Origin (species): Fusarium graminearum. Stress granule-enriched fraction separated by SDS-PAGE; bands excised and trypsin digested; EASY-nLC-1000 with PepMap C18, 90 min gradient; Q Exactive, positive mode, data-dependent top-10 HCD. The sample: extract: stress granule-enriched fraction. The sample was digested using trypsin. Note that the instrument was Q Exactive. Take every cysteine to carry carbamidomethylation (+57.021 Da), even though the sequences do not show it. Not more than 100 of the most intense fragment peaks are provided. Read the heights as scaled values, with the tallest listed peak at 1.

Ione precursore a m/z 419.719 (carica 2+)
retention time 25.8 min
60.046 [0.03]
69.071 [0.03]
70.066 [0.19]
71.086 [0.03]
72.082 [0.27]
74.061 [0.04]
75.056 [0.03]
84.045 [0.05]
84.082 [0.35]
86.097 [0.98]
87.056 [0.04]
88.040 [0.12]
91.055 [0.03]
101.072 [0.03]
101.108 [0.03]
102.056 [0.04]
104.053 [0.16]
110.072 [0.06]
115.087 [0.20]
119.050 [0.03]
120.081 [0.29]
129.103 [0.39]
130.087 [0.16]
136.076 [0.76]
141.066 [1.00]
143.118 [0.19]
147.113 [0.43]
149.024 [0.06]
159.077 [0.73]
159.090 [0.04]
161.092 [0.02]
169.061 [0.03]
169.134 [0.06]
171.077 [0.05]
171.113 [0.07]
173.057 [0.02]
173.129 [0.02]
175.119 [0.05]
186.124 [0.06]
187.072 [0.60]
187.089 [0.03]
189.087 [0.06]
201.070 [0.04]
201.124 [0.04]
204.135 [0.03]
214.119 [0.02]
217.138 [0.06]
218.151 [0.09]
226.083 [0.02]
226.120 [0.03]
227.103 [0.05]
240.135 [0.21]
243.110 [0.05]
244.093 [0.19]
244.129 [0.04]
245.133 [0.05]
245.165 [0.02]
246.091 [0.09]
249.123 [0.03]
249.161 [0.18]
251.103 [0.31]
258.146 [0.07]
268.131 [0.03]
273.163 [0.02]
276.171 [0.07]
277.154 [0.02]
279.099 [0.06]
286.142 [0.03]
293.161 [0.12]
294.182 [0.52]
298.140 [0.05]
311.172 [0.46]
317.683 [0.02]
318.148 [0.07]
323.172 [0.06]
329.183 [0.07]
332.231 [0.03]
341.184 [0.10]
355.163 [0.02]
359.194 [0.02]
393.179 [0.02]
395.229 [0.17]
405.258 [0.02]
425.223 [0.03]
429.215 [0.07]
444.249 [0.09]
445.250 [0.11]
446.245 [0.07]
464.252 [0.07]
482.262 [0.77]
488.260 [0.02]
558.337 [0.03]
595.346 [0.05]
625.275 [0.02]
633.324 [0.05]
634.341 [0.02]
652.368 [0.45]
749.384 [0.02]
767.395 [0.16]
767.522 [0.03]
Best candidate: ADGISTFK
Confidence in the match: 99%
Other possibilities: none close
PTMs: none; Calculated mass: 837.4232 Da; Share of listed intensity explained: 56%; Bonds covered: 7 of 7; From protein: RmlD-like substrate binding domain-containing protein (FUG_LOCUS104009, A0A2H3G2X5); Position in protein: 38-45; Organism: Gibberella zeae; Measured neutral mass: 837.423 Da; Stretches of unproven order: none
Labelled peaks:
y1: 147.113
y2: 294.182
y3: 395.229
y4: 482.262
y5: 595.346
y6: 652.368
y7: 767.395
b2: 187.072
b3: 244.093
y1-H2O: 129.103
y1-NH3: 130.087
y2-H2O: 276.171
y2-NH3: 277.154
y4-H2O: 464.252
y6-H2O^2+: 317.683
y7-H2O: 749.384
b2-H2O: 169.061
b3-H2O: 226.083
a2: 159.077
int GI-CO: 143.118
int ST-CO: 161.092
int ST-H2O: 171.077
int GI: 171.113
int DG: 173.057
int IS-CO: 173.129
int ST: 189.087
int IS: 201.124
int GIS-H2O: 240.135
int TF: 249.123
int GIS: 258.146
int DGI: 286.142
int GIST: 359.194
immonium S: 60.046
immonium T: 74.061
immonium K-NH3: 84.082
immonium L/I: 86.097
immonium D: 88.040
immonium K: 101.108
immonium F: 120.081